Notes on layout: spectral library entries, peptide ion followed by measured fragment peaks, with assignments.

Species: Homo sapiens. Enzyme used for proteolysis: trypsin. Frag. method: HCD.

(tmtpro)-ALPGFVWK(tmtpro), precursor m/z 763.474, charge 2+
{376.252, 100} = b1;
{451.321, 85} = y1;
{489.337, 77} = b2;
{1037.610, 60} = y6;
{110.071, 57};
{637.400, 56} = y2;
{548.374, 40};
{305.215, 40} = intact tag;
{230.171, 35};
{790.478, 28} = b5;
{120.081, 27} = imm F;
{175.119, 24};
{889.548, 23} = b6;
{348.257, 22} = a1;
{1365.796, 19};
{136.075, 18};
{736.469, 17} = y3;
{159.091, 17} = imm W;
{233.181, 16};
{1370.826, 15};
{461.341, 14} = a2;
{302.150, 14} = int(PGF);
{388.289, 14};
{401.219, 13} = int(PGFV);
{1369.812, 12};
{643.408, 11} = b4;
{522.357, 11};
{1364.819, 11};
{323.226, 10};
{550.387, 10};
{155.081, 9} = int(PG);
{232.178, 8};
{594.360, 8};
{882.497, 8};
{1150.702, 7} = y7;
{418.301, 7};
{1368.826, 7};
{373.224, 7};
{940.560, 7} = y5;
{227.746, 7};
{272.173, 6};
{883.521, 6};
{877.477, 6};
{183.149, 6} = int(LP-CO);
{404.286, 6};
{509.348, 5};
{614.385, 5};
{379.212, 5};
{735.453, 4};
{1107.694, 4};
{990.552, 4};
{846.447, 4};
{211.144, 4} = int(LP);
{420.244, 4};
{227.761, 4};
{461.307, 4};
{881.489, 4};
{587.298, 4} = int(PGFVW);
{258.124, 4};
{666.441, 4};
{508.345, 4};
{559.303, 4};
{390.303, 4};
{564.409, 4};
{729.411, 4};
{115.087, 4};
{181.097, 3};
{845.445, 3};
{201.124, 3};
{498.281, 3};
{746.368, 3};
{621.427, 3};
{199.107, 3};
{290.146, 3};
{1025.577, 3};
{808.445, 3};
{392.249, 3};
{329.161, 3};
{486.308, 3};
{216.099, 3};
{459.239, 3};
{329.184, 3};
{115.291, 3};
{1363.824, 3};
{673.393, 3};
{534.326, 3};
{935.444, 3};
{695.441, 3};
{610.364, 3};
{274.691, 3};
{141.102, 3};
{532.342, 3};
{1075.632, 3} = b7;
{884.511, 3};
{174.153, 3};
{664.437, 3};
{993.499, 3};
{880.489, 3};
{173.150, 3};
{186.155, 3}
How sure: 99%